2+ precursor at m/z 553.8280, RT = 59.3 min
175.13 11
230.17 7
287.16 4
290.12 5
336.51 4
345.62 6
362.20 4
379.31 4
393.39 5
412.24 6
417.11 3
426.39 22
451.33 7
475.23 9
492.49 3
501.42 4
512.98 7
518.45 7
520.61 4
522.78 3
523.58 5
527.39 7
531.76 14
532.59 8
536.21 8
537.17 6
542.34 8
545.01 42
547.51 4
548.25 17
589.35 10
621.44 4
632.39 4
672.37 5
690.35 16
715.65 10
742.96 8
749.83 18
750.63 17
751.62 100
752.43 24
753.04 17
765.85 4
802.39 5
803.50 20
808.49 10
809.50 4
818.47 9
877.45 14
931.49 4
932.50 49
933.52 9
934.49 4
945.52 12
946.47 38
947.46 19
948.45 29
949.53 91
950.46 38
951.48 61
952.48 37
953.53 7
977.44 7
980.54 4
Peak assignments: 175.13: y1+, 287.16: y2-NH3+, 362.20: b1+, 417.11: y3+, 475.23: b2+, 545.01: parent-H2O++, 589.35: b3+, 632.39: y5+, 672.37: b4-H2O+, 690.35: b4+, 803.50: b5+, 932.50: b6+, 933.52: b6+ M+1
Rank 1: [TMTpro]-GINTLER [90%]
PTMs: a TMTpro tag on the N-terminus | Elemental formula: C41[13C]7H84N12[15N]2O15 | Precursor error: -0.1 ppm | Cleavages seen: 6 of 6 | Species: Homo sapiens | Measured neutral mass: 1105.641 Da

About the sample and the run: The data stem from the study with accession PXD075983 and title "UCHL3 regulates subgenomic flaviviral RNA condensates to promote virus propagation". The biological material was derived from Homo sapiens. Biotin-labelled proteins captured on streptavidin magnetic beads, eluted by boiling, digested, TMT labelled, peptides fractionated; LC-MS/MS on Q Exactive Orbitrap. Recorded for this sample: strain: HEK293; material: streptavidin pulldown of cell lysate; extract: biotinylated proteins (BASU proximity labelling, streptavidin enrichment); mixed conditions: ZIKV sfRNA-BoxB or control RNA motif, Zika virus or mock infection. Digest: trypsin. Precursors were fragmented using CID; instrument: Q Exactive HF. Fragment m/z values are accurate only to about 0.5.